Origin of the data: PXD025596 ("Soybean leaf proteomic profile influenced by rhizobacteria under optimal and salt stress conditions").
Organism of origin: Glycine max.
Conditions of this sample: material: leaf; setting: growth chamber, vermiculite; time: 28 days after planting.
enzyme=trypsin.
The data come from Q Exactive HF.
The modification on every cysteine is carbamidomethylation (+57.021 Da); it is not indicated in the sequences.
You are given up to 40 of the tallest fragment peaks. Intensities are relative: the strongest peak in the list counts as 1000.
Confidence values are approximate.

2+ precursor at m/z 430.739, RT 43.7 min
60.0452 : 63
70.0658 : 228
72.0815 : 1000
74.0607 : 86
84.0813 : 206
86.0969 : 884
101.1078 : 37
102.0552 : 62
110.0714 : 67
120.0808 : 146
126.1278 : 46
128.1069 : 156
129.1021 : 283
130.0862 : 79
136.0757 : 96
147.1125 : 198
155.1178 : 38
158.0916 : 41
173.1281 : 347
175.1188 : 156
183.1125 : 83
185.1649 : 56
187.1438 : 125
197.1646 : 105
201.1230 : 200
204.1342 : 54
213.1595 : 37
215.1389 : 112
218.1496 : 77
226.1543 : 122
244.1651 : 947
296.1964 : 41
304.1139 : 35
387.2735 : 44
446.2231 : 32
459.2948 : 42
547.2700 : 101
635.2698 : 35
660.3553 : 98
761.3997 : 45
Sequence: VTLTSDPK
Chance of being right: 99%
Mods: none | Formula: C37H65N9O14 | Theoretical neutral mass: 859.4651 Da | Intensity explained: 81% | Measured neutral mass: 859.463 Da
Peak identities: 60.05: immonium S | 70.07: immonium P | 72.08: immonium V | 74.06: immonium T | 84.08: immonium K-NH3 | 86.10: immonium L/I | 101.11: immonium K | 129.10: y1-H2O | 130.09: y1-NH3 | 147.11: y1 | 173.13: a2 | 183.11: b2-H2O | 187.14: internal TL-CO | 201.12: b2 | 215.14: internal TL | 226.15: y2-H2O | 244.17: y2 | 296.20: b3-H2O | 304.11: internal TSD | 446.22: y4 | 547.27: y5 | 660.36: y6 | 761.40: y7